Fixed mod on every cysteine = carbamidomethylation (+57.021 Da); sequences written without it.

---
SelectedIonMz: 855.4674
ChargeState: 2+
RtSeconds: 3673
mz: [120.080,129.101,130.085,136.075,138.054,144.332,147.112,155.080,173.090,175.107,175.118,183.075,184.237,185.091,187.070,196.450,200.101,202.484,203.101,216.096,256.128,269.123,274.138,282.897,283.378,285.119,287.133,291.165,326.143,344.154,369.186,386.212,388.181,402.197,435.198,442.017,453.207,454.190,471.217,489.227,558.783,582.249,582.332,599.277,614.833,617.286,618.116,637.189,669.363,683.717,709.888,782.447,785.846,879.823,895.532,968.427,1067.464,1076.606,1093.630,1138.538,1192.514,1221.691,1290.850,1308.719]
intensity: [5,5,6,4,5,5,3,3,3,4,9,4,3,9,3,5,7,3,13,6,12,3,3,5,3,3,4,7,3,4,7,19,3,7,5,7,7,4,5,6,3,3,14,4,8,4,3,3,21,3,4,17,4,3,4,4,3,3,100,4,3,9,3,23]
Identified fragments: 175.12 -> y1; 386.21 -> y3; 582.33 -> y5; 669.36 -> y6; 782.45 -> y7; 895.53 -> y8; 1093.63 -> y10; 1221.69 -> y11; 1308.72 -> y12; 203.10 -> b2; 274.14 -> b3; 402.20 -> b4; 489.23 -> b5; 617.29 -> b6; 369.19 -> y3-NH3; 1076.61 -> y10-NH3; 709.89 -> y13-H2O²⁺; 185.09 -> b2-H2O; 256.13 -> b3-H2O; 471.22 -> b5-H2O; 599.28 -> b6-H2O; 175.11 -> a2; 155.08 -> int. TA-H2O; 173.09 -> int. TA; 200.10 -> int. AQ; 216.10 -> int. QS; 269.12 -> int. AQS-H2O; 287.13 -> int. AQS; 326.14 -> int. QSQ-H2O; 344.15 -> int. QSQ; 388.18 -> int. TAQS
Plausible peptides:
1. TTAQSQPTIISPVPNR | good, 90%
Mods: none
Precursor error: +5.5 ppm
Intensity explained: 71%
Bond coverage: 11 of 15
From protein: E3 ubiquitin-protein ligase RNF114 (RNF114, A0A671WF75)
Protein positions: 122-137
Taxon: Sparus aurata
Order not shown by the fragments: P7-T8, P12-V13, P14-N15

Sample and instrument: The biological material was derived from Sparus aurata. Sample conditions: material: skin mucus; treatment: hypoxia. Proteins were cut into peptides with trypsin. Instrument for these spectra: Q Exactive.